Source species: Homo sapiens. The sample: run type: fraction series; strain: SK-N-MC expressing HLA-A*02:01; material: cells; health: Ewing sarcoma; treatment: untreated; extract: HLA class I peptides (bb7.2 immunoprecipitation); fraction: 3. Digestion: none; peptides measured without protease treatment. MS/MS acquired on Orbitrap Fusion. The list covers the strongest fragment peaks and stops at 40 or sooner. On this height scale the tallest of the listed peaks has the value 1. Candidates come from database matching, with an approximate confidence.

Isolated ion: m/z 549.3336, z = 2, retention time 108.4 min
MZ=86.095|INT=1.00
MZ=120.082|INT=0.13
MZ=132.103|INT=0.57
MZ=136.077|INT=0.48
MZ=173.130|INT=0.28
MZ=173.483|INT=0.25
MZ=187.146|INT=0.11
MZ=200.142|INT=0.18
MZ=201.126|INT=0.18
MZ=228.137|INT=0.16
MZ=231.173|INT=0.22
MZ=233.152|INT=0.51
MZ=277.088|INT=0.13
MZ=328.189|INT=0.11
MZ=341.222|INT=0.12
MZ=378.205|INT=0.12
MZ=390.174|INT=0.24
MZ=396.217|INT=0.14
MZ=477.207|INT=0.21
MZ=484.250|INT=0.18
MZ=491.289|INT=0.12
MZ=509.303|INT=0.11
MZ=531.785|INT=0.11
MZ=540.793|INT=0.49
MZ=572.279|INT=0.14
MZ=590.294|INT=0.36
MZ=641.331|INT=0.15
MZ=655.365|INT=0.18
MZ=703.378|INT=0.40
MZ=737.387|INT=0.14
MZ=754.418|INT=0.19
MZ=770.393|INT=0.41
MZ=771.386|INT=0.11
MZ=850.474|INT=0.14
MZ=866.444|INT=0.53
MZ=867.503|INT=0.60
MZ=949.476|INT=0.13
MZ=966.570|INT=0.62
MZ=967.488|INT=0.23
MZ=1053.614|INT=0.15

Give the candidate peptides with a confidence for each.
NLIGGADIIVI
How sure: 0.99

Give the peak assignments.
[(132.10, "y1"), (231.17, "y2"), (228.14, "b2"), (341.22, "b3"), (641.33, "b7"), (754.42, "b8"), (867.50, "b9"), (966.57, "b10"), (737.39, "b8-NH3"), (850.47, "b9-NH3"), (200.14, "a2")]
Likely co-fragmented peptide: SLM(ox)EILYTL, charge 2, m/z 549.79; its peaks: b2 201.13, y2 233.15, y3 396.22, b4 477.21, y4 509.30, b5 590.29, b6 703.38, b7 866.44, b8 967.49